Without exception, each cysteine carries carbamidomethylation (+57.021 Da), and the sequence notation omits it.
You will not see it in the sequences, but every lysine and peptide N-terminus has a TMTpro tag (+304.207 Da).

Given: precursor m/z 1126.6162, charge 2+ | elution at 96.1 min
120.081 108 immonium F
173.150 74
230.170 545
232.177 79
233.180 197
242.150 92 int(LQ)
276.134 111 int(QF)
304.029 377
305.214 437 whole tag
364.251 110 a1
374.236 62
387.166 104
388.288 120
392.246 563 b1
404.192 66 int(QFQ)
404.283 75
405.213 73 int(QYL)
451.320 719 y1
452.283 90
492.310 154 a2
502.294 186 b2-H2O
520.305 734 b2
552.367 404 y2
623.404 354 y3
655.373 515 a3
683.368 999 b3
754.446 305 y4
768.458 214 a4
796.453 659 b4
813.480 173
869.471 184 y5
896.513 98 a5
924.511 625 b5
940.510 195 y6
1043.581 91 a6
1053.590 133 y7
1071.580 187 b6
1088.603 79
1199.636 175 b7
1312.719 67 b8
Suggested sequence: SQYLQFQLADMATK [firm, 99%]
Elemental formula: C89[13C]14H164N20[15N]4O29S | Monoisotopic mass: 2251.2168 Da | Mass error: +0.5 ppm | Intensity explained: 81% | Cleavages seen: 13 of 13 | Precursor neutral mass: 2251.218 Da | Order taken from the database: none

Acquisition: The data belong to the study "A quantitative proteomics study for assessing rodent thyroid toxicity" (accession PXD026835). The sample comes from Rattus norvegicus. Male Wistar rats were fed the direct thyroid toxicant propylthiouracil or the indirect toxicant phenytoin at two doses for 2 or 4 weeks, or 4 weeks plus 2 weeks recovery, with vehicle-diet controls, to study thyroid toxicity by multi-omics. Liver and thyroid proteomes were measured in TMTpro 16-plex mixes, each combining treatment groups, controls and a pooled reference. The runs here are the two fractions of one liver TMT mix. Recorded for this sample: strain: Wistar (RjHan:WI), male; material: liver; fraction: 1. The proteins underwent trypsin digestion. Instrument used: Q Exactive HF. Fragmentation used: HCD.